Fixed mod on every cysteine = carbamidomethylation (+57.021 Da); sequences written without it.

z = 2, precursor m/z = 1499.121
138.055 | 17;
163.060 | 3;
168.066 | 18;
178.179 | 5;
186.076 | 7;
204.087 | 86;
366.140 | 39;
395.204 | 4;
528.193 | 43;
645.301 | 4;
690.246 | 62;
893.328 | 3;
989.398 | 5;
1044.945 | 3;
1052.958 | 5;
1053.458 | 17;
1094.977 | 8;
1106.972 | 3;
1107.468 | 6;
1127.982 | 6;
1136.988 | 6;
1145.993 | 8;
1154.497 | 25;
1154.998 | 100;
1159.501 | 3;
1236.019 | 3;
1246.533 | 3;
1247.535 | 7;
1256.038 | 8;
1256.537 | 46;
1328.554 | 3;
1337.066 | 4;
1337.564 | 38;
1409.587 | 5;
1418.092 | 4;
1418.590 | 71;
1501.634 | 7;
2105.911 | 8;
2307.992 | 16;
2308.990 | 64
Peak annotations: HexNAc oxonium = 204.087, Hex2HexNAc oxonium = 528.193, HexHexNAc oxonium = 366.140, Y1²⁺ = 1154.497, HexNAc-2H2O oxonium = 168.066, HexNAc fragment oxonium = 138.055, Y1 = 2307.992, Y2²⁺ = 1256.038, HexNAc-H2O oxonium = 186.076, Y0²⁺ = 1052.958, y8 = 989.398, Y3²⁺ = 1337.066, y3 = 395.204, Y4²⁺ = 1418.092, y5 = 645.301, y11 = 1246.533, y10 = 1159.501, b12-NH3 = 1328.554
Interpretation: LDWLGN[Glycan:HexNAc2Hex3]CSGLNDDSYGYR (90%)
Modified residues: an N-glycan of composition HexNAc2Hex3 on N6
Elemental formula: C124H185N27O57S
Intensity explained: 38%
Bond coverage: 5 of 17
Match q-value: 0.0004
Protein's organism: Mus musculus
Neutral mass: 2996.227 Da
Residues the ladder does not order: L1-C7, G9-L10, N11-D13, S14-Y15, G16-R18

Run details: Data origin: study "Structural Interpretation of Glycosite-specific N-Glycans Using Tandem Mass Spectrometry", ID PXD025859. Experimental condition: organism: Mus musculus; material: brain; treatment: hexosaminidase. The peptides come from proteins digested with trypsin. Spectra from Orbitrap Fusion Lumos, fragmentation method HCD.